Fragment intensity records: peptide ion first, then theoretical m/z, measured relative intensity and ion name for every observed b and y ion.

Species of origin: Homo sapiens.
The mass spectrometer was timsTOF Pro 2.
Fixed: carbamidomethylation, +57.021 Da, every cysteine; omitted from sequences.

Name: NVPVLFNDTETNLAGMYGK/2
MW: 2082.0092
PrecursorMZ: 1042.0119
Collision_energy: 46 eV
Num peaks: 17
204.13 56 y2
367.20 56 y3
498.24 65 y4
523.32 88 b5
555.26 100 y5
626.30 80 y6
670.39 84 b6
739.38 79 y7
784.44 59 b7
954.47 76 y9
1000.51 34 b9
1083.51 26 y10
1184.56 28 y11
1299.59 39 y12
1457.73 71 b13
1560.70 74 y14
1673.78 73 y15

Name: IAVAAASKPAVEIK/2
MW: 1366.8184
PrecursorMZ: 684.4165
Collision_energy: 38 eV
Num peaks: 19
260.20 65 y2
284.20 62 b3
355.23 69 b4
389.24 43 y3
426.27 28 b5
488.31 37 y4
497.31 35 b6
584.34 33 b7
656.40 59 y6
712.44 52 b8
784.49 60 y7
871.52 66 y8
942.56 46 y9
979.59 41 b11
1013.60 100 y10
1084.64 46 y11
1108.64 36 b12
1183.70 26 y12
1221.72 5 b13

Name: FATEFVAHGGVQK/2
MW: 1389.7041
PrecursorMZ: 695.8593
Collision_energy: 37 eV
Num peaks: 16
219.11 3 b2
320.16 42 b3
374.24 42 y3
449.20 42 b4
488.28 27 y5
596.27 33 b5
625.34 34 y6
695.34 34 b6
696.38 100 y7
795.45 50 y8
942.52 46 y9
1017.48 21 b10
1071.56 42 y10
1116.55 13 b11
1172.61 66 y11
1244.61 34 b12

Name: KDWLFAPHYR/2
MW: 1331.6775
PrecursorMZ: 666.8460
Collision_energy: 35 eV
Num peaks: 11
430.21 79 b3
475.24 50 y3
543.29 79 b4
572.29 49 y4
643.33 100 y5
690.36 61 b5
761.40 38 b6
790.40 81 y6
903.48 74 y7
1089.56 45 y8
1204.59 33 y9

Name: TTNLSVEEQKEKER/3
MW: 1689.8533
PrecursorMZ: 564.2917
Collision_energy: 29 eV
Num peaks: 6
561.30 19 y4
631.32 71 y10²⁺
687.86 80 y11²⁺
744.89 82 y12²⁺
745.37 100 b7
1174.61 35 y9

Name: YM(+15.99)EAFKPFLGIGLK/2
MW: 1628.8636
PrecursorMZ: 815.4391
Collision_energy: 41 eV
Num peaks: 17
260.20 39 y2
311.11 77 b2
317.22 26 y3
430.30 61 y4
440.15 100 b3
487.32 42 y5
511.19 59 b4
600.41 43 y6
658.25 67 b5
786.35 15 b6
844.53 62 y8
1030.47 23 b8
1119.69 27 y10
1143.55 37 b9
1190.73 26 y11
1313.66 27 b11
1319.77 29 y12

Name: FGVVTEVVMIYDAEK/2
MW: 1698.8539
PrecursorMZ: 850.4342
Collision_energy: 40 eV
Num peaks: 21
205.10 66 b2
304.17 100 b3
347.19 53 y3
403.23 65 b4
462.22 43 y4
504.28 67 b5
625.28 72 y5
633.32 52 b6
732.39 41 b7
738.37 39 y6
831.46 52 b8
869.41 35 y7
962.50 30 b9
968.48 65 y8
1067.54 68 y9
1075.59 69 b10
1196.59 52 y10
1238.65 31 b11
1297.63 58 y11
1396.70 28 y12
1552.79 47 y14